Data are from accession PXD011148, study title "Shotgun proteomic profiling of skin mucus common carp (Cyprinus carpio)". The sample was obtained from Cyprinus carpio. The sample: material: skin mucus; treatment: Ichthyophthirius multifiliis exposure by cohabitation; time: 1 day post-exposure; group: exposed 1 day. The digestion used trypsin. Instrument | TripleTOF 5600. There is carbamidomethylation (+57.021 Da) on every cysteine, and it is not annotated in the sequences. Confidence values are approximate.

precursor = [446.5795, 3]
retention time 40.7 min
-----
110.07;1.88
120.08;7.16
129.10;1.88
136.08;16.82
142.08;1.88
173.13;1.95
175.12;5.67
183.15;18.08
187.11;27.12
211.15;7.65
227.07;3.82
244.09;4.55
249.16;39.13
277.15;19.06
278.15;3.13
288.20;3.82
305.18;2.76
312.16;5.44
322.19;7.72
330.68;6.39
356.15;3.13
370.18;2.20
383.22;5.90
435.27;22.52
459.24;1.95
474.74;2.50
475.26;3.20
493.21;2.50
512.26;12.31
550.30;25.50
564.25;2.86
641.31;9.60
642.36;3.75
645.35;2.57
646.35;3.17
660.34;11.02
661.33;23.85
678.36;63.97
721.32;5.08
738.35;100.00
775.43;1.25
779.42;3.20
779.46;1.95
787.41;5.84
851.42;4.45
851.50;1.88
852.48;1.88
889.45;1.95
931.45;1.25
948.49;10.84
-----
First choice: IYIPLPEEHAR - 99%
PTMs: none
Calculated monoisotopic mass: 1336.7139 Da
Error: +2.0 ppm
Share of listed intensity explained: 50%
Bonds covered: 8 of 10
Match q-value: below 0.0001
Marked peaks:
-----
110.07;1.88 imm. H
120.08;7.16 ?
129.10;1.88 ?
136.08;16.82 imm. Y
142.08;1.88 ?
173.13;1.95 ?
175.12;5.67 y1
183.15;18.08 int(IP-CO)
187.11;27.12 ?
211.15;7.65 int(IP)
227.07;3.82 ?
244.09;4.55 ?
249.16;39.13 a2
277.15;19.06 b2
278.15;3.13 ?
288.20;3.82 ?
305.18;2.76 ?
312.16;5.44 ?
322.19;7.72 ?
330.68;6.39 ?
356.15;3.13 ?
370.18;2.20 ?
383.22;5.90 y3
435.27;22.52 ?
459.24;1.95 ?
474.74;2.50 y8 2+
475.26;3.20 ?
493.21;2.50 int(PEEH)
512.26;12.31 y4
550.30;25.50 ?
564.25;2.86 ?
641.31;9.60 y5
642.36;3.75 ?
645.35;2.57 ?
646.35;3.17 ?
660.34;11.02 ?
661.33;23.85 ?
678.36;63.97 ?
721.32;5.08 y6-NH3
738.35;100.00 y6
775.43;1.25 ?
779.42;3.20 ?
779.46;1.95 ?
787.41;5.84 ?
851.42;4.45 y7
851.50;1.88 ?
852.48;1.88 ?
889.45;1.95 ?
931.45;1.25 y8-NH3
948.49;10.84 y8
-----